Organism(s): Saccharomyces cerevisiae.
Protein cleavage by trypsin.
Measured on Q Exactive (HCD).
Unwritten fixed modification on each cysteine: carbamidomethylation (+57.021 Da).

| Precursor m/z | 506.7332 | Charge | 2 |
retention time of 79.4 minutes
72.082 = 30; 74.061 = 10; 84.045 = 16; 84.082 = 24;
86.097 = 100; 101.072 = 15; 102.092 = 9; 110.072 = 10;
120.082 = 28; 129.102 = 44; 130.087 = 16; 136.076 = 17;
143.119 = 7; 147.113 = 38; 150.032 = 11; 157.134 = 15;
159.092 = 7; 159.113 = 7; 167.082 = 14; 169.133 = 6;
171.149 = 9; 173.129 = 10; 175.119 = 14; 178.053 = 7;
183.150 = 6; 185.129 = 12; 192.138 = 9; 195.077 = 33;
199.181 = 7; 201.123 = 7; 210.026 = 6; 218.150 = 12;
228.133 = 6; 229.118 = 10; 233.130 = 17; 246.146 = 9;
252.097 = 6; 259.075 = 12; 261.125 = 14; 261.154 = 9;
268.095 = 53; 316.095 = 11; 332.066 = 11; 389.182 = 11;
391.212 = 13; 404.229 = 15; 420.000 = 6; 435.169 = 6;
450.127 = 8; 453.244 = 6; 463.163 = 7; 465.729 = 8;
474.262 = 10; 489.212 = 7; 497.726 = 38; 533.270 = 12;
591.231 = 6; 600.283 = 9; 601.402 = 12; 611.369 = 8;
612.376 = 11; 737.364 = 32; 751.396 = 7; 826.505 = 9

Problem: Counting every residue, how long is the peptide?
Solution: It contains 8 residues.

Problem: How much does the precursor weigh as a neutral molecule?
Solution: 1011.452 Da, found by subtracting 1.00728 from the m/z and multiplying the difference by 2.

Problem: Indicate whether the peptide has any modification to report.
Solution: Yes, report oxidation on M2.

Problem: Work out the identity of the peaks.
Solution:
| m/z | ion |
|---|---|
| 147.113 | y1 +K |
| 218.150 | y2 +A |
| 404.229 | y3 +W |
| 533.270 | y4 +E |
| 737.364 | y6 +GF |
| 129.102 | y1-18 |
| 130.087 | y1-17 |
| 201.123 | y2-17 |
| 259.075 | b2-17 |
| 316.095 | b3-17 |
| 463.163 | b4-17 |
| 591.231 | b5-18 |
| 101.072 | a1 |
| 497.726 | p-18^2 |
| 84.045 | immonium E-18 |
| 84.082 | immonium K-17 |
| 120.082 | immonium F |
| 159.092 | immonium W |

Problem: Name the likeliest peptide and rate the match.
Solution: {"QM(ox)GFEWAK": "confident, 99%"}

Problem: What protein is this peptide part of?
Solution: Arginine--tRNA ligase, cytoplasmic (YDR341C, Q05506), residues 388 to 395.

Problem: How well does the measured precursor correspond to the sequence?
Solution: Calculated m/z 506.7315 implies an error of +3.4 ppm.

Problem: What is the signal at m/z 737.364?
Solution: m/z: 737.364 | Ion: y6 | Description: the last 6 residues (GFEWAK), charge 1+

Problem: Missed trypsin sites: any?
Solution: Zero missed sites.